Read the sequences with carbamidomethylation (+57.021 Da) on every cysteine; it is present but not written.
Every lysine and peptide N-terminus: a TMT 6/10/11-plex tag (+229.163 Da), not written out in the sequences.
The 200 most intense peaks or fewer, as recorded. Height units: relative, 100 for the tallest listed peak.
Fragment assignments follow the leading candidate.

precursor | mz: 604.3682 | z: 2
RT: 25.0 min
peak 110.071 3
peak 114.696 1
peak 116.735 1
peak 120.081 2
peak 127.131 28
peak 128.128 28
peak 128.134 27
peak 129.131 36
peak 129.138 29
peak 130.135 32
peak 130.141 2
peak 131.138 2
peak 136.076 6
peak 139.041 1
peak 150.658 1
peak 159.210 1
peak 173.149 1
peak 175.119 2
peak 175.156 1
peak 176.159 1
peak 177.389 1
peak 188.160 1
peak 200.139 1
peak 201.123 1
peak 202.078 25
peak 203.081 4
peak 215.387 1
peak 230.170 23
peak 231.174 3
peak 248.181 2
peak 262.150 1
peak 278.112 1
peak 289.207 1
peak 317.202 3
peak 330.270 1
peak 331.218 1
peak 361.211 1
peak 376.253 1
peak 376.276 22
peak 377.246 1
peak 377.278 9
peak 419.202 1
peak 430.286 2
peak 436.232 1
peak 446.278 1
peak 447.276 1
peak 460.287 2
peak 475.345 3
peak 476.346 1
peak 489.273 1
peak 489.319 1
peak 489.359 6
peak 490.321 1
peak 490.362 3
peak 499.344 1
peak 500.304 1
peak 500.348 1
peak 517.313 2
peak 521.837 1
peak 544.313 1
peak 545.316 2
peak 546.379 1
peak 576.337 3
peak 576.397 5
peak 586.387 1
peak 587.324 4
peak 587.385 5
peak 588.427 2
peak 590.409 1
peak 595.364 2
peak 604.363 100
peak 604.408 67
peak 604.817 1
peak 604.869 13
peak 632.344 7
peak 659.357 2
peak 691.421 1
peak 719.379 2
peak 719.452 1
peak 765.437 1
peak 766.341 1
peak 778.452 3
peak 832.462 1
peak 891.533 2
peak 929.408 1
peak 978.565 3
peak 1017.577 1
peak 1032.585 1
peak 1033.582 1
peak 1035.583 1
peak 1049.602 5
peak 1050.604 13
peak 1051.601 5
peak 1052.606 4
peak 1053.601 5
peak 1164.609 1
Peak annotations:
- 127.131: reporter
- 128.128: reporter
- 128.134: reporter
- 129.131: reporter
- 129.138: reporter
- 130.135: reporter
- 130.141: reporter
- 131.138: reporter
- 230.170: cleaved tag
- 231.174: cleaved tag iso1
- 289.207: a_1
- 317.202: b_1
- 376.276: y_1
- 377.278: y_1 iso1
- 430.286: b_2
- 489.319: a_3
- 489.359: y_2
- 490.362: y_2 iso1
- 517.313: b_3
- 576.397: y_3
- 595.364: precursor-H2O++
- 632.344: b_4
- 691.421: y_4
- 719.379: b_5
- 778.452: y_5
- 832.462: b_6
- 891.533: y_6
What it could be:
  SLSDSLK, 95%
Chemical formula: C47[13C]8H96N10[15N]2O17
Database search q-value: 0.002
Neutral mass: 1206.722 Da
Residues the ladder does not order: none

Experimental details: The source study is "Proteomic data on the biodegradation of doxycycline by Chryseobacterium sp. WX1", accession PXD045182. The sample originates from Chryseobacterium sp. P567. Sample conditions: strain: WX1; material: cells; time: 24 h; medium: doxycycline degradation medium. The proteins underwent trypsin digestion. Acquired on Orbitrap Exploris 480 with HCD.